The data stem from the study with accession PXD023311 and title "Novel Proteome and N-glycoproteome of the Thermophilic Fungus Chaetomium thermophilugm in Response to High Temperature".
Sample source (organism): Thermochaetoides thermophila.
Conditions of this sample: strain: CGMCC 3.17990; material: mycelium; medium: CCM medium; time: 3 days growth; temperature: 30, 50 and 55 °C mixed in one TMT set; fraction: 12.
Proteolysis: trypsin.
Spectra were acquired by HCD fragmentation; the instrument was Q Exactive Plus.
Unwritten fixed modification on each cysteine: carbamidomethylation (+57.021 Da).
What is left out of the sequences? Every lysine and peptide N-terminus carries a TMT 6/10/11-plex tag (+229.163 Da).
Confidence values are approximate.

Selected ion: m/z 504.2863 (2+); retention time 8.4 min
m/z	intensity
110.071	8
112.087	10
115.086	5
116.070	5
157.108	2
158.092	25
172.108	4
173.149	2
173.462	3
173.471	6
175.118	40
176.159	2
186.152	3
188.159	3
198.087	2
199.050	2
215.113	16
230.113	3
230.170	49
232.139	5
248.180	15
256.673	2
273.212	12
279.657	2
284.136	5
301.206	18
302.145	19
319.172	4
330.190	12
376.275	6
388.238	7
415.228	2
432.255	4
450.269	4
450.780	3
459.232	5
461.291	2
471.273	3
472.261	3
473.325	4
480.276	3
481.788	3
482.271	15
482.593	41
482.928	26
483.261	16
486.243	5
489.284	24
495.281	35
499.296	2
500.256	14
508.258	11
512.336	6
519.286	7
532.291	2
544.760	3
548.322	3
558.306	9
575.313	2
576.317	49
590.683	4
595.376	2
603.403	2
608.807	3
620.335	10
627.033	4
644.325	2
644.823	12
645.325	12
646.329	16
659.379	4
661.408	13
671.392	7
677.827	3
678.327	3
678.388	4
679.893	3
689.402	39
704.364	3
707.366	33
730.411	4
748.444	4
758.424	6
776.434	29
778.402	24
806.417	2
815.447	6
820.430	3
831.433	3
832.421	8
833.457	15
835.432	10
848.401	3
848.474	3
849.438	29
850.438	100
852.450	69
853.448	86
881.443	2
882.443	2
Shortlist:
  ASTSLSGR (confidence 99%)
Modifications: only the fixed ones | Chemical formula: C38[13C]4H75N12[15N]O15 | Precursor error: -2.9 ppm | Intensity explained: 42% | Backbone bonds with an ion: 7 of 7 | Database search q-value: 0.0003 | Protein's organism: Chaetomium thermophilum | Measured neutral mass: 1006.558 Da | Residues whose order the peaks leave open: none
Fragment ions: whole tag at 230.17 | b4 at 576.32 | y1 at 175.12 | b5 at 689.40 | parent-H2O++ at 495.28 | y7 at 707.37 | b6 at 776.43 | y1-NH3 at 158.09 | b3 at 489.28 | y3-NH3 at 302.15 | b1 at 301.21 | y2-NH3 at 215.11 | b7 at 833.46 | a5 at 661.41 | a1 at 273.21 | imm. R-NH3 at 112.09 | y6 at 620.34 | b4-H2O at 558.31 | b2 at 388.24 | b5-H2O at 671.39 | y5 at 519.29 | b6-H2O at 758.42 | b7-H2O at 815.45 | y2 at 232.14 | a6 at 748.44 | y4 at 432.26 | y3 at 319.17 | b3-H2O at 471.27 | a4 at 548.32 | y4-NH3 at 415.23 | a3 at 461.29 | y1-H2O at 157.11